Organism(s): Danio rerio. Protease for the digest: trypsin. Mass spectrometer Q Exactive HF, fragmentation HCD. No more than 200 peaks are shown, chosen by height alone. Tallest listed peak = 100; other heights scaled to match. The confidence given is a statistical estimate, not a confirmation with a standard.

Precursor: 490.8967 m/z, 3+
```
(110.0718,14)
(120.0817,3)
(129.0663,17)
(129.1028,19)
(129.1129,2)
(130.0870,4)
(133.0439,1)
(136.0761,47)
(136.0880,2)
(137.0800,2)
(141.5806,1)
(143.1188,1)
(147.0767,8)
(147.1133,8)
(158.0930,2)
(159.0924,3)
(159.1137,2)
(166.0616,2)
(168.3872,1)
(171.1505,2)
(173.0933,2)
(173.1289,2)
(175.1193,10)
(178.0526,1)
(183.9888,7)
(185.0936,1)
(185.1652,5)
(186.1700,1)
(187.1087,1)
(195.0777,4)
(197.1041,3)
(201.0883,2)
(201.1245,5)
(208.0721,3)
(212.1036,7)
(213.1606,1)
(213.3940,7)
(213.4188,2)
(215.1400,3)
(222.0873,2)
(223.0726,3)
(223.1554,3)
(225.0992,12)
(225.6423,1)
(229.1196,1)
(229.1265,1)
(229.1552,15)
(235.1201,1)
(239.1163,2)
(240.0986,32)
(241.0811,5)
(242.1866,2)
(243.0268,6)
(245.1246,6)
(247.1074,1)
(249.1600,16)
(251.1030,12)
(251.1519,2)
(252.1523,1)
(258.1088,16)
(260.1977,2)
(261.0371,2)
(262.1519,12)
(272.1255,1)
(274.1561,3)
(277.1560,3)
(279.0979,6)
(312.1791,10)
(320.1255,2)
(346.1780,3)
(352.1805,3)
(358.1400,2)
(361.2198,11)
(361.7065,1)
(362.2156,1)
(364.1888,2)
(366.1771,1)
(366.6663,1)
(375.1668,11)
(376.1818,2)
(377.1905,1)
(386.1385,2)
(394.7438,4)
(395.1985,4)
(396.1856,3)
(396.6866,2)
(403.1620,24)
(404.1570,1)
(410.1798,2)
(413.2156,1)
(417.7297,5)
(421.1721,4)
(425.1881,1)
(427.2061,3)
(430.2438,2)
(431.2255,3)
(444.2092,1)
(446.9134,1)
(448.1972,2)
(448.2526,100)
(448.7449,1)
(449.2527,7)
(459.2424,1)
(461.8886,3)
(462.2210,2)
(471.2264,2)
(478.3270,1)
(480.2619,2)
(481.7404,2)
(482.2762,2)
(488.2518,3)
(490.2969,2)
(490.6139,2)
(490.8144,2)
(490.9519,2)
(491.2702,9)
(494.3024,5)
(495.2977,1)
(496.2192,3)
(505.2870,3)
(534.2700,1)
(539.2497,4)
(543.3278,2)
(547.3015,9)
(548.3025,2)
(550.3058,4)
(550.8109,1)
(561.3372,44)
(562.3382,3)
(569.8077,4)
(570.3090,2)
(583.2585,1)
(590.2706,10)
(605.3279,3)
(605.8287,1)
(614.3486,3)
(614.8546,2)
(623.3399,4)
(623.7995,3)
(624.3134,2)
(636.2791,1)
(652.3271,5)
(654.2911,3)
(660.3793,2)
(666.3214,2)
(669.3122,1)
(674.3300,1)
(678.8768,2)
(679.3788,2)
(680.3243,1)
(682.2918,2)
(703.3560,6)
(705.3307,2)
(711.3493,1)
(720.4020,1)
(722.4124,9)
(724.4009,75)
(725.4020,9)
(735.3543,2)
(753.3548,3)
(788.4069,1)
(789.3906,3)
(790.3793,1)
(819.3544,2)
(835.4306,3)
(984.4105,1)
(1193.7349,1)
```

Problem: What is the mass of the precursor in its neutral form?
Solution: It is 1469.668 Da, since (m/z − 1.00728) × 3 gives that value.

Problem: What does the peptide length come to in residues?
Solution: The peptide is 12 residues long.

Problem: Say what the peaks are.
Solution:
mz,ion
147.11,y(1) +K
376.18,y(3) +ND
539.25,y(4) +Y
652.33,y(5) +I
789.39,y(6) +H
395.20,y(6) 2+
623.80,y(10) 2+
461.89,y(11) 3+ +H
225.10,b(2) +SH
496.22,b(5) +AEA
682.29,b(6) +W
819.35,b(7) +H
410.18,b(7) 2+
129.10,y(1)-H2O
130.09,y(1)-NH3
197.10,a(2)
110.07,imm. H
136.08,imm. Y
159.09,imm. W
137.08,imm. Y isotope
462.22,y(11) 3+ isotope

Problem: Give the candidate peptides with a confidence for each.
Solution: SHAEAWHIYNDK
Confidence: high, 99%
Other contenders: none in contention